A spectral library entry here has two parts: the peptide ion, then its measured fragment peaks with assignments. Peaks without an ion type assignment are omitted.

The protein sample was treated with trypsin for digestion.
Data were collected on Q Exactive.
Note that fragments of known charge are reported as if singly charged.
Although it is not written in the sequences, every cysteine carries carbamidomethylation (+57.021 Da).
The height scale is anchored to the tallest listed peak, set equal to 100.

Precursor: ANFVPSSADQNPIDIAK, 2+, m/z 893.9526
101.071 2 immonium Q
120.080 31 immonium F
129.102 8 y1-H2O
130.086 6 y1-NH3
147.112 9 y1
157.096 2 int(PS-CO)
158.092 3 a2
167.081 1 int(PS-H2O)
169.060 8 b2-NH3
185.091 3 int(PS)
186.086 100 b2
200.139 1 y2-H2O
201.122 13 y2-NH3
218.149 6 y2
229.117 4 int(ID)
305.159 5 a3
316.128 3 b3-NH3
326.168 5 int(PID)
331.234 3 y3
333.154 97 b3
404.227 6 a4
432.221 4 b4
440.214 2 int(NPID)
446.258 3 y4
458.189 3 int(PSSAD)
656.395 13 y6
678.345 7 y13^2+
1355.674 24 y13
P(correct): 0.99